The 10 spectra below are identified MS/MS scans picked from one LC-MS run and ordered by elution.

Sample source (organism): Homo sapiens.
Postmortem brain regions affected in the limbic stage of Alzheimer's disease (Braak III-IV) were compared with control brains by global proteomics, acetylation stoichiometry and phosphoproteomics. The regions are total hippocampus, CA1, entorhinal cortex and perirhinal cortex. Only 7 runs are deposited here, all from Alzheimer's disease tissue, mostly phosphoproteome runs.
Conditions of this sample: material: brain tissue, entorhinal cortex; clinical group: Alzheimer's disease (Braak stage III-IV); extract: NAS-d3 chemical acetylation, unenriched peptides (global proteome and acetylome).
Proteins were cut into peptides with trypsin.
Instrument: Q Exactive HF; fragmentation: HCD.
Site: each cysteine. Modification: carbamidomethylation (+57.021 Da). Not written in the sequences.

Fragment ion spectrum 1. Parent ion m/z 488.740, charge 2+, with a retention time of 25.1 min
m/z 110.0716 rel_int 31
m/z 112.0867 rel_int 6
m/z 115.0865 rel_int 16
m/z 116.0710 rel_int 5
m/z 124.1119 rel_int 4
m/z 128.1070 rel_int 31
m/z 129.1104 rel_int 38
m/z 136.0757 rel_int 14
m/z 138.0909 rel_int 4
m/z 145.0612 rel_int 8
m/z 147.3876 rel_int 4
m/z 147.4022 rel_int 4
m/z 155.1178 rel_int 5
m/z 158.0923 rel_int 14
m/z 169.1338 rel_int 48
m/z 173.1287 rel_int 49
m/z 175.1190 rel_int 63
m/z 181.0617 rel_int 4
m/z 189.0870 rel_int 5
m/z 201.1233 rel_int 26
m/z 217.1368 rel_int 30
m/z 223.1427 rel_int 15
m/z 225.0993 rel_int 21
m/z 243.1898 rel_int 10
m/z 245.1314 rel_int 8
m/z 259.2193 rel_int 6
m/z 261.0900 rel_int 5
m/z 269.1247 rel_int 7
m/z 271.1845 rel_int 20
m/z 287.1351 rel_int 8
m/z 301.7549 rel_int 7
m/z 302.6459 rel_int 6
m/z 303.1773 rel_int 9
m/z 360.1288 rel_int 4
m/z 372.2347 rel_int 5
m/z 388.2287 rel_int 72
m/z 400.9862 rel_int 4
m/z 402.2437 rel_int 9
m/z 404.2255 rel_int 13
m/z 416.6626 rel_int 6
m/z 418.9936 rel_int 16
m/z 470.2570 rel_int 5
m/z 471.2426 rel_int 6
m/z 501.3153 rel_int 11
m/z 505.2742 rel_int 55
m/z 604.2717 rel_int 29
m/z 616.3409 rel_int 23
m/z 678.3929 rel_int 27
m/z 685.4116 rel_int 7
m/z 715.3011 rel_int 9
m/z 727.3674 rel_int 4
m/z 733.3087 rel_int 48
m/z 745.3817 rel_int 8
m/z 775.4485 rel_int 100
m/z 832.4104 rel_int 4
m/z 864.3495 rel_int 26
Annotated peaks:
mz,ion
175.1190,y(1)
303.1773,y(2)
402.2437,y(3)
501.3153,y(4)
616.3409,y(5)
745.3817,y(6)
832.4104,y(7)
145.0612,b(2)
158.0923,y(1)-17
727.3674,y(6)-18
112.0867,imm R-17
Suggested sequence: SGSEDVVQR [0.90]

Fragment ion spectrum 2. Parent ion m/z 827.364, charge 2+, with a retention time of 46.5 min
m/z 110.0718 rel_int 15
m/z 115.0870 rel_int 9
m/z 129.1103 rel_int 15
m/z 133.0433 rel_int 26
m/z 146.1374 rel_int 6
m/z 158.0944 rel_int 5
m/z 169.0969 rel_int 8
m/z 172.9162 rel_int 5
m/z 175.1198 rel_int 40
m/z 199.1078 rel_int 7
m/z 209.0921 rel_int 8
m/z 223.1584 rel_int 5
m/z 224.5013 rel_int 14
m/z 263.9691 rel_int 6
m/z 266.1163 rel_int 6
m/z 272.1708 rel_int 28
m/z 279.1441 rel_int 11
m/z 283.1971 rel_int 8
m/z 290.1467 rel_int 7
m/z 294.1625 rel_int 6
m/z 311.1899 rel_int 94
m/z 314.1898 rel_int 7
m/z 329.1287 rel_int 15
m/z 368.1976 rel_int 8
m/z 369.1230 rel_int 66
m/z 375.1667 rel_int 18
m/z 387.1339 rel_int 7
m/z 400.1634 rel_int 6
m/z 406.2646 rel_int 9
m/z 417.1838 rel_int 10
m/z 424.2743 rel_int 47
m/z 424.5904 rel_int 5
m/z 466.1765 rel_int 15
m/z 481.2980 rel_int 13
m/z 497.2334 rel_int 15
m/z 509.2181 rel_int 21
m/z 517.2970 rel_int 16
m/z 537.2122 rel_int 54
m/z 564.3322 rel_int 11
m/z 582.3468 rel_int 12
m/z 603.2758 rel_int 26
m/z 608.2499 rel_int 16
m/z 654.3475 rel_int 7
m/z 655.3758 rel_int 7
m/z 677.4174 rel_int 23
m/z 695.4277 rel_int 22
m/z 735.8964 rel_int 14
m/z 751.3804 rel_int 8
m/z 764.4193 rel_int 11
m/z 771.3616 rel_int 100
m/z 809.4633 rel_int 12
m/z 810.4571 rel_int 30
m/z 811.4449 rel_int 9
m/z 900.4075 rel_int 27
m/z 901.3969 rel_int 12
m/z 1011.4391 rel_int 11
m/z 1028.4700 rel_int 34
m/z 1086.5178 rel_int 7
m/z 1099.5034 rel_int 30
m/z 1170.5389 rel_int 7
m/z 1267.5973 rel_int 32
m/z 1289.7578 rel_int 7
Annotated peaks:
mz,ion
175.1198,y(1)
290.1467,y(2)
603.2758,y(5)
771.3616,y(7)
900.4075,y(8)
1028.4700,y(9)
1099.5034,y(10)
1170.5389,y(11)
1267.5973,y(12)
387.1339,b(3)
158.0944,y(1)-17
1011.4391,y(9)-17
209.0921,b(2)-18
369.1230,b(3)-18
466.1765,b(4)-18
537.2122,b(5)-18
608.2499,b(6)-18
199.1078,a(2)
169.0969,internal-PA
329.1287,internal-CPA
400.1634,internal-CPAA
497.2334,internal-PAAQE
133.0433,imm C(cam)
Suggested sequence: EPCPAAQEPAPSEDR [0.99]

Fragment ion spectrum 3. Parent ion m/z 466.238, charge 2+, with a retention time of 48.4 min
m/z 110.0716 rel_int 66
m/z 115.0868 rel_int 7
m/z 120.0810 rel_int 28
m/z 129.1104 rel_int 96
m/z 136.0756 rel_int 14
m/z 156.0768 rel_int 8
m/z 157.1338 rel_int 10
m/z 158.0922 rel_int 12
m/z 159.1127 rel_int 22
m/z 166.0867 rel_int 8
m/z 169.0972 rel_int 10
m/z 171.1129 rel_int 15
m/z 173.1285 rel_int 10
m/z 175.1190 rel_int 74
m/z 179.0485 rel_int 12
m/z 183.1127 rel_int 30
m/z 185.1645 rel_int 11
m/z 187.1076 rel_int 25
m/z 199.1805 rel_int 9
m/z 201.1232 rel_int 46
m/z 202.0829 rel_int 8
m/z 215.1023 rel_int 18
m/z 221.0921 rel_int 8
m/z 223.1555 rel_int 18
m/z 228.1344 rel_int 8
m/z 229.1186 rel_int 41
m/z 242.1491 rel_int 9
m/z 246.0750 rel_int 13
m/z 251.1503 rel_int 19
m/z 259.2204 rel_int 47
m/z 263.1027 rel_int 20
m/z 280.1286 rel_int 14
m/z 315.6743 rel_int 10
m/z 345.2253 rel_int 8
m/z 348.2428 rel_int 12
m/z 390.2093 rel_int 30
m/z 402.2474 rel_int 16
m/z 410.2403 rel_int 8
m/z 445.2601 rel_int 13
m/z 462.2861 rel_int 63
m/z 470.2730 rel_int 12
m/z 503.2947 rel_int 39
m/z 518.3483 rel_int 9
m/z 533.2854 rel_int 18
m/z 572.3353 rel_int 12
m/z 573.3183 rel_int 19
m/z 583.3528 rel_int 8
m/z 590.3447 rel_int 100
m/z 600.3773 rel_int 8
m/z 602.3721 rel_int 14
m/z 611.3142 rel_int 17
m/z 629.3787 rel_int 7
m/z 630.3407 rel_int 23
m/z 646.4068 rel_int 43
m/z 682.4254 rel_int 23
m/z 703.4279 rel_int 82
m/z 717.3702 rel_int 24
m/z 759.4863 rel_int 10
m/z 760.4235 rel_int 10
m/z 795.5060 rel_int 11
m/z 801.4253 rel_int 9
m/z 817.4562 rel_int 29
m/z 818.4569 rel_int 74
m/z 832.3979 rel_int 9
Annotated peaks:
mz,ion
175.1190,y(1)
402.2474,y(3)
533.2854,y(4)
630.3407,y(5)
315.6743,y(5)^2
717.3702,y(6)
832.3979,y(7)
215.1023,b(2)
158.0922,y(1)-17
187.1076,a(2)
Suggested sequence: VDSPMLNR [0.99]

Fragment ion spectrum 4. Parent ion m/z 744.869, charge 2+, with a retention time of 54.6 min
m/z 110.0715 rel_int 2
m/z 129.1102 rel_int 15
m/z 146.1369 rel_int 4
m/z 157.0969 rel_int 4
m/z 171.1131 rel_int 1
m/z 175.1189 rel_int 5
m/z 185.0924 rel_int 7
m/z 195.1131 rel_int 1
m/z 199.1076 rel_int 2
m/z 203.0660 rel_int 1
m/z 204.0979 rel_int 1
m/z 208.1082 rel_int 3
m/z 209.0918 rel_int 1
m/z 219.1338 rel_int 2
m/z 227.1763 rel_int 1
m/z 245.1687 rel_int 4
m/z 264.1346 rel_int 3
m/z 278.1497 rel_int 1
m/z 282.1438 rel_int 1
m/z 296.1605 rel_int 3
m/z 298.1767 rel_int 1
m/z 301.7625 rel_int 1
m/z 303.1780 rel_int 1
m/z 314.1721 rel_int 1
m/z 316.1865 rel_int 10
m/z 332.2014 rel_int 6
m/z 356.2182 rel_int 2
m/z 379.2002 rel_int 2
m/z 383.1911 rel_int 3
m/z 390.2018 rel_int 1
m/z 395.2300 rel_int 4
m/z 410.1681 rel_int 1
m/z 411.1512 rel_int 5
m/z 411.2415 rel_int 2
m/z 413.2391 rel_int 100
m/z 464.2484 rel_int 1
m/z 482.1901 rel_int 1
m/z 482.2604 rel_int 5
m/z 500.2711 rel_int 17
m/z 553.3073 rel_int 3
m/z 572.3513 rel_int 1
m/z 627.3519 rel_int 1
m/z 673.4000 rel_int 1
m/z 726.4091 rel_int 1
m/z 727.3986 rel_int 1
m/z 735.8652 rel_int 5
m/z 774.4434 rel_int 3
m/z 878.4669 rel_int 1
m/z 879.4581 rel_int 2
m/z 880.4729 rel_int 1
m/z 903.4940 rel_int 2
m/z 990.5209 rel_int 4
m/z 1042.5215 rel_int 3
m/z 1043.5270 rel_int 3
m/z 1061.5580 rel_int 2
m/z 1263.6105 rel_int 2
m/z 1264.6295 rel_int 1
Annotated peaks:
mz,ion
175.1189,y(1)
303.1780,y(2)
572.3513,y(5)
673.4000,y(6)
774.4434,y(7)
903.4940,y(8)
990.5209,y(9)
1061.5580,y(10)
1263.6105,y(12)
208.1082,b(2)-18
209.0918,b(2)-17
410.1681,b(4)-18
411.1512,b(4)-17
482.1901,b(5)-17
735.8652,precursor-18^2
Suggested sequence: QPSDASETTGLVQR [0.90]

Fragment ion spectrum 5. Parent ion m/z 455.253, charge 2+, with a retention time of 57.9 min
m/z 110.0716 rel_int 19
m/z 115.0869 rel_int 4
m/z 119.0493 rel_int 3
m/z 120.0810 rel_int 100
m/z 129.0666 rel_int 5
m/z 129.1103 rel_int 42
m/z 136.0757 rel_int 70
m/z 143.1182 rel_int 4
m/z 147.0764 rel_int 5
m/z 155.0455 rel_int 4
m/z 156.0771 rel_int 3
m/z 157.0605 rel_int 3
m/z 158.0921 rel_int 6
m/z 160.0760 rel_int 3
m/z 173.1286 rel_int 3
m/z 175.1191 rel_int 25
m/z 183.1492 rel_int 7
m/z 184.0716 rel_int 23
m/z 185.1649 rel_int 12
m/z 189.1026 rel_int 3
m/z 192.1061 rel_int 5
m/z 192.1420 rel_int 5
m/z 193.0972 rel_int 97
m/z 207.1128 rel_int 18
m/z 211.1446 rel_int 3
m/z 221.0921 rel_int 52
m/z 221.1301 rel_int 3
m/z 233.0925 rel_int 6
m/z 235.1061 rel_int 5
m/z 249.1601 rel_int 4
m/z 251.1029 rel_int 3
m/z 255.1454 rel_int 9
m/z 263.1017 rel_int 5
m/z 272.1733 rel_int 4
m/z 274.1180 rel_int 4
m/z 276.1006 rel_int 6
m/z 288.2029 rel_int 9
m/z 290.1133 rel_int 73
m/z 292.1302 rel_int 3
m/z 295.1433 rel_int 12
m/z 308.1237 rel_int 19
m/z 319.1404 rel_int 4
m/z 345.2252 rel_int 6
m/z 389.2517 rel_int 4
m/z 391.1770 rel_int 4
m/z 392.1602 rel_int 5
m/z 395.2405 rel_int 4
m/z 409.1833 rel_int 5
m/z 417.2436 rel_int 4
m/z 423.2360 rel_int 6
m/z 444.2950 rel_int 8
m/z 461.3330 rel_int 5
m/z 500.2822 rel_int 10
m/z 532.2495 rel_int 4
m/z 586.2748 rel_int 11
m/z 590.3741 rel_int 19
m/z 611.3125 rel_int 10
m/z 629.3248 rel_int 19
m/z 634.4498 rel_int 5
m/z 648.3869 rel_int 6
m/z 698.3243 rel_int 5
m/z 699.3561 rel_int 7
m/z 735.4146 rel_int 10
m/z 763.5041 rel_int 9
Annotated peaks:
mz,ion
175.1191,y(1)
272.1733,y(2)
586.2748,y(5)
699.3561,y(6)
211.1446,b(2)
158.0921,y(1)-17
255.1454,y(2)-17
183.1492,a(2)
Suggested sequence: LPLGPCPR [0.90]
Probable second peptide in the scan: SSSGFVGLR (2+, m/z 455.24): y(2) 288.2029, y(3) 345.2252, y(4) 444.2950, y(6) 648.3869, y(7) 735.4146

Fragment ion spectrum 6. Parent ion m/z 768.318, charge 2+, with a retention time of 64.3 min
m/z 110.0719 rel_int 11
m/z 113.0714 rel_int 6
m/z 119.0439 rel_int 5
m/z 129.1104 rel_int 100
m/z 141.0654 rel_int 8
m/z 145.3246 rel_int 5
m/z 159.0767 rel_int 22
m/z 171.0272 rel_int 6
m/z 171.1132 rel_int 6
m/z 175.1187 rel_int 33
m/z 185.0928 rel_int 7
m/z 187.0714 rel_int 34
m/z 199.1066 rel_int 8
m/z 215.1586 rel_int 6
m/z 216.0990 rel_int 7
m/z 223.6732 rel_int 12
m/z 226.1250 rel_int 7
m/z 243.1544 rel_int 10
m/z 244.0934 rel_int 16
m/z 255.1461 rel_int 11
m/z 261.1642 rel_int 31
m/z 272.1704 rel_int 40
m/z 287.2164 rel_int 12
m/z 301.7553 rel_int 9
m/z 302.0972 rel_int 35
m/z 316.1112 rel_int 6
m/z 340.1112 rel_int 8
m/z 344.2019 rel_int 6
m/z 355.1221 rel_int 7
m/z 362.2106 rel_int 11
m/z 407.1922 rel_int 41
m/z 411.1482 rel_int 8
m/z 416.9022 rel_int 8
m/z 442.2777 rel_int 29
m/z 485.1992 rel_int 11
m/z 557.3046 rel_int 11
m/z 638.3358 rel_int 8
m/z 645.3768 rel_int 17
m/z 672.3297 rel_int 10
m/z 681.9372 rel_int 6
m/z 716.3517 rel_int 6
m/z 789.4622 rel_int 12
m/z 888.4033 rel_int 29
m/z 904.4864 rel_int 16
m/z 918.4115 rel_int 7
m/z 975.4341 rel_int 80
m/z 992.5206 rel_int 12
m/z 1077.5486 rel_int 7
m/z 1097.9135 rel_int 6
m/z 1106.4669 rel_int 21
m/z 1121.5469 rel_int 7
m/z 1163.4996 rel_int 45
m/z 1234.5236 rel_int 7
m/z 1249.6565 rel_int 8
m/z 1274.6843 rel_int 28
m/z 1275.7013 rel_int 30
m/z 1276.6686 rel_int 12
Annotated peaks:
mz,ion
175.1187,y(1)
272.1704,y(2)
442.2777,y(4)
557.3046,y(5)
672.3297,y(6)
888.4033,y(8)
975.4341,y(9)
1106.4669,y(10)
1163.4996,y(11)
1234.5236,y(12)
187.0714,b(2)
302.0972,b(3)
255.1461,y(2)-17
355.1221,b(4)-18
159.0767,a(2)
171.1132,internal-GL
244.0934,internal-DAG
316.1112,internal-EDA
Suggested sequence: GEDAGMSSEDDGLPR [0.99]

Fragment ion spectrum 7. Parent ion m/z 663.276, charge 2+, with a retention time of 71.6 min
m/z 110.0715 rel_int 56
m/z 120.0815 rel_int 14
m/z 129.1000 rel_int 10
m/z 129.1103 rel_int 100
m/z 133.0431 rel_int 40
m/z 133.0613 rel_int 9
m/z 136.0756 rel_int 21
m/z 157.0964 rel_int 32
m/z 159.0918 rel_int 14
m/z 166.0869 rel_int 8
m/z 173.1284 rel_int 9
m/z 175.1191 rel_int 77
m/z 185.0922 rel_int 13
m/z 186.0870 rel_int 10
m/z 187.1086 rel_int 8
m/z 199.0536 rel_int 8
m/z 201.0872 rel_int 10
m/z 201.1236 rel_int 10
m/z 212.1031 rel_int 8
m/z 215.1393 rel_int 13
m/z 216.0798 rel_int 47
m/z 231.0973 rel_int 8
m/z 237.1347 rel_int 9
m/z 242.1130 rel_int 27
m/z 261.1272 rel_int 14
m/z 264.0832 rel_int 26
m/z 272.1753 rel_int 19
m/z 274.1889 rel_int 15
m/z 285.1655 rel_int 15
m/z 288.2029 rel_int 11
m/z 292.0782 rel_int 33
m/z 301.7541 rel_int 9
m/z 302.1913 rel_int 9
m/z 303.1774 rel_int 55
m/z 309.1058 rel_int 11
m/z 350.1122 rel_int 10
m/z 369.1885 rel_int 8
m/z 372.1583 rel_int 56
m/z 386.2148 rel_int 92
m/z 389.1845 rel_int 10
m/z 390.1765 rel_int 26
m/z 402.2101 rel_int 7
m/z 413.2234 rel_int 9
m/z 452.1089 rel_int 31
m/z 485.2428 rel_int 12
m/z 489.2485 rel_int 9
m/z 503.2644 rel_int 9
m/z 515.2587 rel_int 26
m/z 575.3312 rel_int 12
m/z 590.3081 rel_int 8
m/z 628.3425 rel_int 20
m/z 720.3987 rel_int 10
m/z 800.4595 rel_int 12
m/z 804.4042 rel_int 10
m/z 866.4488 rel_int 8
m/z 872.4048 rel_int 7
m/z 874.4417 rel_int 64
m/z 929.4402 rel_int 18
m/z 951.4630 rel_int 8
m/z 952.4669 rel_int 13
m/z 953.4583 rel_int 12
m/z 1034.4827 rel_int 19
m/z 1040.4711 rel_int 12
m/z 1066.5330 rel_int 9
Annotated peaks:
mz,ion
175.1191,y(1)
386.2148,y(3)
874.4417,y(7)
292.0782,b(2)
452.1089,b(3)
369.1885,y(3)-17
133.0431,a(1)
264.0832,a(2)
136.0756,imm Y
Suggested sequence: CMCPLYDPNR [0.90]

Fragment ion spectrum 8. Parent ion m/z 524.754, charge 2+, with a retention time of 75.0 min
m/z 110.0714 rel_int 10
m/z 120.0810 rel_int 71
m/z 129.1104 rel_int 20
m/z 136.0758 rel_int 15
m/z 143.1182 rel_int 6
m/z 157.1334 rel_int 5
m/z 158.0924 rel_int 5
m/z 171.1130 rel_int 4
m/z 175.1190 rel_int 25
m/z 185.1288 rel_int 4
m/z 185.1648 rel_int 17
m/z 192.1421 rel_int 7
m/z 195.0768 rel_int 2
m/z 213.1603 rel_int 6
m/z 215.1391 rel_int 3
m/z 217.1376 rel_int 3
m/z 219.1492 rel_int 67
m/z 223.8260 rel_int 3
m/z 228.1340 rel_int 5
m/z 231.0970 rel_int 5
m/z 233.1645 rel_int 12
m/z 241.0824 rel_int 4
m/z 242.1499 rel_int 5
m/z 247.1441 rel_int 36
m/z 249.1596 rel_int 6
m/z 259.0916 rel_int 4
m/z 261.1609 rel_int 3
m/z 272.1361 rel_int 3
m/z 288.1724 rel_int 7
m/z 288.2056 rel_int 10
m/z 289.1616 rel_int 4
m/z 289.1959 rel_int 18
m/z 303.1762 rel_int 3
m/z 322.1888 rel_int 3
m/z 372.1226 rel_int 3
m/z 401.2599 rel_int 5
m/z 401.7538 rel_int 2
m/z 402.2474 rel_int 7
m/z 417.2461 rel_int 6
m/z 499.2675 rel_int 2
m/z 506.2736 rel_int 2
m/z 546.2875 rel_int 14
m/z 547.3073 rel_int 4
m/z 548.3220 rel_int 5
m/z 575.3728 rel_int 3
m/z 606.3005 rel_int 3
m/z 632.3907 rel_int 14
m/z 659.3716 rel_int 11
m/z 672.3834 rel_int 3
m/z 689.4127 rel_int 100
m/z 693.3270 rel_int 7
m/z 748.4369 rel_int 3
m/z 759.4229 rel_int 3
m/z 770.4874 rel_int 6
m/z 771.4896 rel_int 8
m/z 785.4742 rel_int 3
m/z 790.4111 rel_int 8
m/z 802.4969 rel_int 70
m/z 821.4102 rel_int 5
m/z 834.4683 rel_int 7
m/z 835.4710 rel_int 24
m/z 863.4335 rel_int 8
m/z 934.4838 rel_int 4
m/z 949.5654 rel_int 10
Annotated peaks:
mz,ion
175.1190,y(1)
288.2056,y(2)
417.2461,y(3)
546.2875,y(4)
659.3716,y(5)
790.4111,y(6)
259.0916,b(2)
158.0924,y(1)-17
241.0824,b(2)-18
372.1226,b(3)-18
231.0970,a(2)
Suggested sequence: EEMLEEIR [0.90]

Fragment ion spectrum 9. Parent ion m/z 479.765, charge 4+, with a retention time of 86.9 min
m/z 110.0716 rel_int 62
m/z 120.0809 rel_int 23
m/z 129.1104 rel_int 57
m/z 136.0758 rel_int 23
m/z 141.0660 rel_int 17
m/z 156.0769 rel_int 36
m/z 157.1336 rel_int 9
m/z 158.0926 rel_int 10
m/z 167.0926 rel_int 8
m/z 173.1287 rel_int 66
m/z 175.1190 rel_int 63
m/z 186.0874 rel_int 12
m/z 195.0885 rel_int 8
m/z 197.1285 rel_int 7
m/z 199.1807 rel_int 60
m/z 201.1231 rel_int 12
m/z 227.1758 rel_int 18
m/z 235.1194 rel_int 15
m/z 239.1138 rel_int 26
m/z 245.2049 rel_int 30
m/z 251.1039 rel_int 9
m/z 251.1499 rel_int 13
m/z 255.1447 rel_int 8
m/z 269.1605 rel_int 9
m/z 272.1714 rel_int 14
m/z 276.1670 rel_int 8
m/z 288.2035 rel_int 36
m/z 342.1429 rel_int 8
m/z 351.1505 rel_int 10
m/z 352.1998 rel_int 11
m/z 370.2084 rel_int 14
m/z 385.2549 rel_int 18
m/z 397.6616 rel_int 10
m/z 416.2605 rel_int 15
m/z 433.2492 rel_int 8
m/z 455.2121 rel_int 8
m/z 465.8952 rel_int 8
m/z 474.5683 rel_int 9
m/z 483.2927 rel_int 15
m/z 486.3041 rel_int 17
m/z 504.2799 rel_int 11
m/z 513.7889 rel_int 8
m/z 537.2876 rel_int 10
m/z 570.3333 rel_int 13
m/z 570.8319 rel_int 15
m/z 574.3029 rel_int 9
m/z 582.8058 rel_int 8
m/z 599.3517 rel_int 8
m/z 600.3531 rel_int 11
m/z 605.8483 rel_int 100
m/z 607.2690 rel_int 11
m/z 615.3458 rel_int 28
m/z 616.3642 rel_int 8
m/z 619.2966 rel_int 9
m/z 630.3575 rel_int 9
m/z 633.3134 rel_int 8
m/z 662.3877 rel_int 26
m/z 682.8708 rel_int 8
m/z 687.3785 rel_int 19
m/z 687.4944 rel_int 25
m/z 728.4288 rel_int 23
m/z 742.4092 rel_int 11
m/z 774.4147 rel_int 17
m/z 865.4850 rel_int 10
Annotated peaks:
mz,ion
175.1190,y(1)
272.1714,y(2)
385.2549,y(3)
486.3041,y(4)
615.3458,y(5)
728.4288,y(6)
865.4850,y(7)
433.2492,y(7)^2
582.8058,y(10)^2
682.8708,y(12)^2
201.1231,b(2)
158.0926,y(1)-17
255.1447,y(2)-17
173.1287,a(2)
352.1998,internal-LTH
110.0716,imm H
Suggested sequence: SLTHLSLANNHLETLPR [0.99]

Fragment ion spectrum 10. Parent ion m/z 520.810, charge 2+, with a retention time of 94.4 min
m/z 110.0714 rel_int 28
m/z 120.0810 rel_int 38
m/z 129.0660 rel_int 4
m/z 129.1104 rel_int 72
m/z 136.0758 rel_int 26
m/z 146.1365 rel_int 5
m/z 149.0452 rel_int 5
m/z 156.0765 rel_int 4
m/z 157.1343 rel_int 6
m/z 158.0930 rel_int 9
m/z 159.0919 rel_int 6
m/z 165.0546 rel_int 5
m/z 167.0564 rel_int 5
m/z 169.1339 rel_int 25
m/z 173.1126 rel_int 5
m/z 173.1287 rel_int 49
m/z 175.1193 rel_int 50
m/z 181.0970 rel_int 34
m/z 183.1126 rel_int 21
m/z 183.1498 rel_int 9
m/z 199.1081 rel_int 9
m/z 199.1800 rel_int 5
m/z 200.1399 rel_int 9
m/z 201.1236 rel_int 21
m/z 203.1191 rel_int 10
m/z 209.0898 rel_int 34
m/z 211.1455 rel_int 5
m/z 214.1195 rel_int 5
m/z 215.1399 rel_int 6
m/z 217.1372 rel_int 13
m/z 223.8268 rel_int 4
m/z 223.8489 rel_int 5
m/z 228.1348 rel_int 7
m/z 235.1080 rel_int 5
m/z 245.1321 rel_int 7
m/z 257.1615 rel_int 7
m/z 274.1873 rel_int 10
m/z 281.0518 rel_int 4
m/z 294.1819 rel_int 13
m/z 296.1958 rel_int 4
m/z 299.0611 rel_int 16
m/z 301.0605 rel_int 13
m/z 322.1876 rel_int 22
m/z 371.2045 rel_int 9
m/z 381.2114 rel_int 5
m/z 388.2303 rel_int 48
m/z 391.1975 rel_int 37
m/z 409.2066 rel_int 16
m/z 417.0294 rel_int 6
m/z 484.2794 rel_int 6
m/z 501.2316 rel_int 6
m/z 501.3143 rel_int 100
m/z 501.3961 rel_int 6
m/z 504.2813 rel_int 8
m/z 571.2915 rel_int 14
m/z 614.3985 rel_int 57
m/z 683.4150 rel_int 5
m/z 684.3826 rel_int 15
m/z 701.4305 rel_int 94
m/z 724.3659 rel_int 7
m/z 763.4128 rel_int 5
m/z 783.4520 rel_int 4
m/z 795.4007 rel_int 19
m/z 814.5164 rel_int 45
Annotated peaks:
mz,ion
175.1193,y(1)
274.1873,y(2)
388.2303,y(3)
501.3143,y(4)
614.3985,y(5)
701.4305,y(6)
814.5164,y(7)
158.0930,y(1)-17
257.1615,y(2)-17
371.2045,y(3)-17
683.4150,y(6)-18
209.0898,b(2)-18
409.2066,b(4)-18
199.1081,a(2)
173.1287,internal-LS-28
183.1126,internal-LS-18
183.1498,internal-PL-28
200.1399,internal-IN-28
201.1236,internal-LS
211.1455,internal-PL
214.1195,internal-NV
228.1348,internal-IN
Suggested sequence: EPLSLINVR [0.99]